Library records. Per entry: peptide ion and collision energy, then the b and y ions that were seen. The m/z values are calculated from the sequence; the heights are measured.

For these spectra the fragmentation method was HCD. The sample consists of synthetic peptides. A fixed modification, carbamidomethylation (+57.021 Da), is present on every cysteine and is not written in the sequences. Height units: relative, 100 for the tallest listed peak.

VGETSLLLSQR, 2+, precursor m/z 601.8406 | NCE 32
157.097	55	b(2)+
175.119	100	y(1)+
286.140	22	b(3)+
303.178	10	y(2)+
365.235	3	y(6)++
387.187	7	b(4)+
390.210	36	y(3)+
474.219	3	b(5)+
503.294	46	y(4)+
587.304	1	b(6)+
616.378	41	y(5)+
700.388	2	b(7)+
729.462	24	y(6)+
816.494	37	y(7)+
900.504	1	b(9)+
917.541	27	y(8)+
1028.562	3	b(10)+
1046.584	9	y(9)+
1103.605	25	y(10)+

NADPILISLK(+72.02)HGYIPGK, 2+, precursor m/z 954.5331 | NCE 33
147.113	13	y(1)+
186.087	26	b(2)+
204.134	18	y(2)+
301.114	15	b(3)+
301.187	100	y(3)+
398.167	13	b(4)+
414.271	7	y(4)+
511.251	9	b(5)+
586.327	2	y(10)++
624.335	14	b(6)+
634.356	8	y(6)+
699.411	1	y(12)++
737.419	7	b(7)+
771.415	13	y(7)+
804.480	7	y(14)++
824.451	1	b(8)+
861.993	1	y(15)++
971.531	6	y(8)+
1084.615	4	y(9)+
1137.651	2	b(10)+
1171.647	24	y(10)+
1274.710	2	b(11)+
1284.731	21	y(11)+
1331.732	5	b(12)+
1397.815	17	y(12)+
1494.795	11	b(13)+
1510.899	3	y(13)+
1607.879	15	b(14)+
1722.979	1	y(15)+

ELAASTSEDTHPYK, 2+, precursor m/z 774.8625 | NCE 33
147.113	100	y(1)+
243.134	43	b(2)+
310.176	28	y(2)+
385.208	16	b(4)+
472.240	20	b(5)+
573.288	11	b(6)+
660.320	10	b(7)+

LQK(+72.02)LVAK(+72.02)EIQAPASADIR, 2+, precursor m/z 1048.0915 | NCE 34
175.119	28	y(1)+
242.150	18	b(2)+
288.203	93	y(2)+
442.266	100	b(3)+
555.350	17	b(4)+
654.419	10	b(5)+
725.456	6	b(6)+
729.389	85	y(7)+
800.426	48	y(8)+
928.485	38	y(9)+
1041.569	43	y(10)+
1054.614	7	b(8)+
1170.611	43	y(11)+
1370.727	39	y(12)+
1441.765	98	y(13)+
1540.833	50	y(14)+
1653.917	16	y(15)+
1854.033	8	y(16)+

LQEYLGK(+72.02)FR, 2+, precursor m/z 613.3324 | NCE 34
175.119	15	y(1)+
242.150	33	b(2)+
322.187	7	y(2)+
346.708	1	y(5)++
371.193	12	b(3)+
522.303	4	y(3)+
534.256	2	b(4)+
579.325	46	y(4)+
692.409	34	y(5)+
704.361	2	b(6)+
855.472	44	y(6)+
984.515	100	y(7)+
1112.573	4	y(8)+

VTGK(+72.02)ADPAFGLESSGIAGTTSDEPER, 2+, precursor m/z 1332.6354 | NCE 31
175.119	44	y(1)+
201.123	10	b(2)+
258.145	39	b(3)+
401.214	46	y(3)+
458.261	88	b(4)+
529.298	33	b(5)+
530.257	49	y(4)+
644.325	100	b(6)+
645.284	7	y(5)+
732.316	14	y(6)+
741.378	14	b(7)+
745.362	4	b(15)++
768.345	2	y(15)++
812.415	20	b(8)+
833.364	45	y(7)+
934.411	26	y(8)+
959.483	46	b(9)+
991.433	47	y(9)+
1010.977	34	y(20)++
1016.505	13	b(10)+
1062.470	82	y(10)+
1129.589	13	b(11)+
1175.554	7	y(11)+
1232.575	25	y(12)+
1232.577	25	y(24)++
1319.607	27	y(13)+
1345.663	1	b(13)+
1406.639	20	y(14)+
1432.695	4	b(14)+
1535.682	40	y(15)+
1602.801	3	b(16)+
1648.766	7	y(16)+
1673.838	3	b(17)+
1705.787	23	y(17)+
1852.856	22	y(18)+
1923.893	1	y(19)+

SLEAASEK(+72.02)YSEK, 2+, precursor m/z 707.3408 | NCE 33
147.113	51	y(1)+
201.123	100	b(2)+
330.166	55	b(3)+
363.187	33	y(3)+
401.203	15	b(4)+
526.251	38	y(4)+
559.272	11	b(6)+
726.367	33	y(5)+
855.409	25	y(6)+
942.441	90	y(7)+
1013.479	71	y(8)+
1084.516	74	y(9)+
1213.558	69	y(10)+

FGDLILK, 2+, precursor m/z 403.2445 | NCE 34
147.113	58	y(1)+
205.097	19	b(2)+
260.197	100	y(2)+
320.124	49	b(3)+
373.281	22	y(3)+
433.208	12	b(4)+
486.365	19	y(4)+
601.392	11	y(5)+
658.413	69	y(6)+

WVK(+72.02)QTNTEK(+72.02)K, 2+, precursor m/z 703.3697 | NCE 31
147.113	56	y(1)+
286.155	35	b(2)+
346.185	2	y(5)++
347.229	61	y(2)+
460.738	2	y(7)++
476.271	47	y(3)+
486.271	40	b(3)+
577.319	12	y(4)+
610.330	5	y(9)++
614.330	5	b(4)+
630.317	1	b(9)++
691.362	24	y(5)+
715.377	2	b(5)+
792.410	59	y(6)+
829.420	2	b(6)+
920.468	50	y(7)+
930.468	1	b(7)+
1120.584	100	y(8)+
1219.653	20	y(9)+

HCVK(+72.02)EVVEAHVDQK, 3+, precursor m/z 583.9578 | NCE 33
147.113	59	y(1)+
275.171	45	y(2)+
313.666	14	y(5)++
349.185	17	y(6)++
390.198	32	y(3)+
413.706	10	y(7)++
463.241	9	y(8)++
489.267	30	y(4)+
512.775	5	y(9)++
626.326	44	y(5)+
677.354	6	y(11)++
697.363	28	y(6)+
726.888	6	y(12)++
826.405	100	y(7)+
925.474	58	y(8)+
1024.542	16	y(9)+
1153.585	11	y(10)+
1353.701	5	y(11)+

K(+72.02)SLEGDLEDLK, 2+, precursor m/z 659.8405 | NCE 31
147.113	40	y(1)+
260.197	58	y(2)+
288.155	100	b(2)+
375.224	28	y(3)+
401.239	58	b(3)+
472.732	1	b(8)++
504.266	20	y(4)+
516.266	3	y(9)++
530.282	27	b(4)+
559.782	1	y(10)++
586.788	7	b(10)++
617.350	36	y(5)+
702.330	8	b(6)+
732.377	10	y(6)+
789.399	82	y(7)+
815.415	3	b(7)+
918.441	80	y(8)+
944.457	1	b(8)+
1031.526	98	y(9)+
1059.484	5	b(9)+
1118.558	73	y(10)+
1172.568	1	b(10)+

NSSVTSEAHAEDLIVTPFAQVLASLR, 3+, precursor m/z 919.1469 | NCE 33
175.119	13	y(1)+
202.082	8	b(2)+
288.203	1	y(2)+
289.114	2	b(3)+
375.235	5	y(3)+
388.183	1	b(4)+
393.745	1	y(7)++
446.272	8	y(4)+
457.204	2	b(9)++
489.230	1	b(5)+
551.324	15	y(10)++
559.356	12	y(5)+
601.848	5	y(11)++
614.757	11	b(12)++
658.425	11	y(6)+
671.299	5	b(13)++
727.842	2	b(14)++
786.483	13	y(7)+
827.900	1	b(16)++
857.520	20	y(8)+
913.401	4	b(9)+
984.438	3	b(10)+
1004.589	13	y(9)+
1101.641	100	y(10)+
1113.481	3	b(11)+
1184.629	8	y(22)++
1202.689	31	y(11)+
1228.508	19	b(12)+
1301.758	19	y(12)+
1341.592	29	b(13)+
1414.842	3	y(13)+
1454.676	16	b(14)+
1553.744	4	b(15)+
1654.792	2	b(16)+
1843.032	1	y(17)+